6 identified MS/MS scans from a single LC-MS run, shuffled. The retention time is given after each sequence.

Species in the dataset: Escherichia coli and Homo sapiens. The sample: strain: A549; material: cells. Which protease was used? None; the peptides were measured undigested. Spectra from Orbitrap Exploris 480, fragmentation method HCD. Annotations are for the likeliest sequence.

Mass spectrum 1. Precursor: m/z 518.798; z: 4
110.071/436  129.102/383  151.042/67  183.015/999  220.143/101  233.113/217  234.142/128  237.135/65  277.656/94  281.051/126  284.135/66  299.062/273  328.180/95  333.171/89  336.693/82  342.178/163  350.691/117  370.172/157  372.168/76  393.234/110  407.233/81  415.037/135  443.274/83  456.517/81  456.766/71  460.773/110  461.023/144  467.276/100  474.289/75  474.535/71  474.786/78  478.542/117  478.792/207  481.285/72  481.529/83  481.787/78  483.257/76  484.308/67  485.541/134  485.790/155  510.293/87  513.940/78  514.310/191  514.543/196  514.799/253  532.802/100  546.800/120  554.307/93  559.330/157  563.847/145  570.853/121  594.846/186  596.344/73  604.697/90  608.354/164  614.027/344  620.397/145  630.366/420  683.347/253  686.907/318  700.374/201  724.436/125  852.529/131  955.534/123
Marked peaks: 233.113 [y2 +VD], 370.172 [y3 +H], 483.257 [y4 +L], 596.344 [y5 +I], 724.436 [y6 +K], 852.529 [y7 +K], 559.330 [y9++ +HQ], 594.846 [y10++ +A], 630.366 [y11++ +A], 686.907 [y12++ +L], 700.374 [b6], 350.691 [b6++], 407.233 [b7++ +L], 955.534 [b9 +AA], 546.800 [b10++ +H], 614.027 [b16+++], 467.276 [b4-NH3], 234.142 [b4-NH3++], 554.307 [b5-NH3], 277.656 [b5-NH3++], 683.347 [b6-NH3], 342.178 [b6-NH3++], 514.543 [p-NH3++++], 237.135 [HV internal], 110.071 [immonium H]
Candidate: KRAQSELAAHQKKILHVD
Confidence: 0.99
Eluted at 21.4 min

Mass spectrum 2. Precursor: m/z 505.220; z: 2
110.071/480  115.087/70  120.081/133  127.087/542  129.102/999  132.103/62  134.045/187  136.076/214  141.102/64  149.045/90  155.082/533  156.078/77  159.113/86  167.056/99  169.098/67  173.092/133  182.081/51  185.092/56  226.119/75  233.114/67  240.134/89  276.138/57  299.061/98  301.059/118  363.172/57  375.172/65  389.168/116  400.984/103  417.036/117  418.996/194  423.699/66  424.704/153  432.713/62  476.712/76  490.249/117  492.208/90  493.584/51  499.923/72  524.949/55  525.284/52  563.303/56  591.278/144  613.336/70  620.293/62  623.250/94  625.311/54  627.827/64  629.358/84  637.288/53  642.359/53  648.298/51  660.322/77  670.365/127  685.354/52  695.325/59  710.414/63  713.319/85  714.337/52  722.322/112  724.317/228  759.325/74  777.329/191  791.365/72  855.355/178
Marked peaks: 134.045 [y1 +D], 233.114 [y2 +V], 490.249 [y4 +KE], 637.288 [y5 +M(ox)], 724.317 [y6 +S], 855.355 [y7 +M], 476.712 [y8++ +P], 155.082 [b2 +GP], 777.329 [b7], 389.168 [b7++], 660.322 [y6-CH4SO], 791.365 [y7-CH4SO], 759.325 [b7-H2O], 127.087 [a2], 363.172 [SM(ox)K internal]
Candidate: GPMSM(ox)KEVD
Confidence: 0.99
Eluted at 18.9 min

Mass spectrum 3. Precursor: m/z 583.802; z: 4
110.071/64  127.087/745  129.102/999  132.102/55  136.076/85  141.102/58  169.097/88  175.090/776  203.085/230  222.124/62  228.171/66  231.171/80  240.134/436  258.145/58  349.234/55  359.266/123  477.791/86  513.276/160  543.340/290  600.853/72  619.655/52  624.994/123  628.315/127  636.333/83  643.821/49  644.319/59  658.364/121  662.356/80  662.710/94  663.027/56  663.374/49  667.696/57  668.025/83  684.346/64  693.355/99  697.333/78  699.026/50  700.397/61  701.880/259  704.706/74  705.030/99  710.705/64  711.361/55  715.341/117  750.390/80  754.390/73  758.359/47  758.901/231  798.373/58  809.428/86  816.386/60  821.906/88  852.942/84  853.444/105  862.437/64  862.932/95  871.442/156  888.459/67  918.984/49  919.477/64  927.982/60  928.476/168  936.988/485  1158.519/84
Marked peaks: 132.102 [y1 +L], 231.171 [y2 +V], 359.266 [y3 +K], 543.340 [y9++], 600.853 [y10++ +D], 658.364 [y11++ +D], 701.880 [y12++ +S], 758.901 [y13++ +N], 809.428 [y14++ +T], 852.942 [y15++ +S], 888.459 [y16++ +A], 936.988 [y17++ +P], 624.994 [y17+++], 667.696 [y18+++ +K], 710.705 [y19+++ +E], 754.390 [y20+++ +M], 203.085 [b2 +AM], 628.315 [b6], 715.341 [b7 +S], 816.386 [b8 +T], 349.234 [y6-H2O++], 750.390 [y13-NH3++], 927.982 [y17-H2O++], 928.476 [y17-NH3++], 697.333 [b7-H2O], 798.373 [b8-H2O], 175.090 [a2], 141.102 [PA-CO internal], 169.097 [PA internal], 228.171 [KV internal], 240.134 [EK-H2O internal], 258.145 [EK internal], 668.025 [y18+++ M+1], 853.444 [y15++ M+1]
Candidate: AMEKPASTNSDDVRDEKVKVL
Confidence: 0.99
Eluted at 33.5 min

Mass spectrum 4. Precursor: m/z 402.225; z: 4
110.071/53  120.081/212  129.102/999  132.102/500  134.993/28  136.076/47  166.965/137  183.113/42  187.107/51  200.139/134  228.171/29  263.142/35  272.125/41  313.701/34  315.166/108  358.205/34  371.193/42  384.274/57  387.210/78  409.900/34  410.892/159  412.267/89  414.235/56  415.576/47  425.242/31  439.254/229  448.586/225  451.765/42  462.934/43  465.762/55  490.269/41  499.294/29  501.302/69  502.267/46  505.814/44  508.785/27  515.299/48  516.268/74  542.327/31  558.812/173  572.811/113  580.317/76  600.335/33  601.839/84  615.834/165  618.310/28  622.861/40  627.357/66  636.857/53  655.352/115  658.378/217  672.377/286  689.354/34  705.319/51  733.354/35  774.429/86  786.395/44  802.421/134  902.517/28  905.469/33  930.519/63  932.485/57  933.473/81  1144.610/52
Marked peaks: 132.102 [y1 +L], 263.142 [y2 +M], 200.139 [b2 +AK], 315.166 [b3 +D], 414.235 [b4 +V], 542.327 [b5 +K], 932.485 [b9], 502.267 [b10++ +A], 580.317 [b11++ +R], 387.210 [b11+++], 615.834 [b12++ +A], 410.892 [b12+++], 672.377 [b13++ +L], 448.586 [b13+++], 183.113 [b2-NH3], 412.267 [ARAL internal], 490.269 [DVKF internal], 120.081 [immonium F]
Candidate: AKDVKFGADARALML
Confidence: 0.99
Eluted at 53.2 min

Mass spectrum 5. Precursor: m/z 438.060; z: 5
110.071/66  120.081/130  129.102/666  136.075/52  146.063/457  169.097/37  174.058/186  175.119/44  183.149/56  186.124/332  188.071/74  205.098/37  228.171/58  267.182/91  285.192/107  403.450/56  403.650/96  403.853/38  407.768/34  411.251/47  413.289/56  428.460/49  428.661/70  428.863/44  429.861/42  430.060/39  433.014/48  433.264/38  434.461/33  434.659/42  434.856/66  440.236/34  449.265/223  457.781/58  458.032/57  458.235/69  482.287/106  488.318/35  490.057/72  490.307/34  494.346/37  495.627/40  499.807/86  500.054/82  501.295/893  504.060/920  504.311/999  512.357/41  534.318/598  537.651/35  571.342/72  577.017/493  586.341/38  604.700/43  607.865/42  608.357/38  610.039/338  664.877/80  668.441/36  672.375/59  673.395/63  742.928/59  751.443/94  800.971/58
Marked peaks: 175.119 [y1 +R], 488.318 [y4 +LVT], 407.768 [y7++ +IGR], 411.251 [y11+++], 673.395 [y12++ +N], 449.265 [y12+++], 482.287 [y13+++ +V], 751.443 [y14++ +G], 501.295 [y14+++], 800.971 [y15++ +V], 534.318 [y15+++], 577.017 [y16+++ +K], 610.039 [y17+++ +V], 403.450 [y19^5 +GK], 174.058 [b1 +(ac)-M], 586.341 [b5], 607.865 [y11-NH3++], 664.877 [y12-NH3++], 742.928 [y14-NH3++], 440.236 [b4-H2O], 146.063 [a1], 434.461 [p-H2O^5], 434.659 [p-NH3^5], 186.124 [GK internal], 205.098 [GF internal], 228.171 [KV internal], 285.192 [GKV internal], 413.289 [GKVK internal], 120.081 [immonium F], 403.650 [y19^5 M+1], 403.853 [y19^5 M+2], 434.856 [p-NH3^5 M+1]
Candidate: (ac)-MGKVKVGVNGFGRIGRLVTR
Confidence: 0.99
Eluted at 56.2 min

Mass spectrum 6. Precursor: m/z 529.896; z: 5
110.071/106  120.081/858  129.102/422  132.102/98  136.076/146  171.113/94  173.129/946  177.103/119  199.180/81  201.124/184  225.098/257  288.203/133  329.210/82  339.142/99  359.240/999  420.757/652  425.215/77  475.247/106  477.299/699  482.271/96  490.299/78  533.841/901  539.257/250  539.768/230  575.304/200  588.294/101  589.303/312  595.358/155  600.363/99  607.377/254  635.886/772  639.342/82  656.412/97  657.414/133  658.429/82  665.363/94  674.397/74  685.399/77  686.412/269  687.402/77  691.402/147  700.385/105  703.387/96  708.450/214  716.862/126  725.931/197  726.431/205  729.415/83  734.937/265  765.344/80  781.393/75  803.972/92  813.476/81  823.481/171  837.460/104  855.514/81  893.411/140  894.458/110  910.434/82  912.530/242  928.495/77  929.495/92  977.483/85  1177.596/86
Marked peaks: 359.240 [y3 +IRA], 420.757 [y7++], 477.299 [y8++ +L], 533.841 [y9++ +I], 607.377 [y10++ +F], 635.886 [y11++ +G], 686.412 [y12++ +T], 734.937 [y13++ +P], 201.124 [b2 +SL], 425.215 [b4 +SH], 539.257 [b5 +N], 893.411 [b8 +PEQ], 539.768 [b10++ +KG], 1177.596 [b11 +V], 589.303 [b11++], 716.862 [b14++ +PTG], 726.431 [y6-NH3], 823.481 [y7-NH3], 725.931 [y13-H2O++], 803.972 [y15-H2O++], 781.393 [b15-H2O++], 173.129 [a2], 225.098 [SH internal], 339.142 [SHN internal], 482.271 [PIRD internal], 595.358 [PIRDI internal], 639.342 [PEQKGV internal], 110.071 [immonium H], 120.081 [immonium F]
Candidate: SLSHNPEQKGVPTGFILPIRDIRA
Confidence: 0.99
Eluted at 61.8 min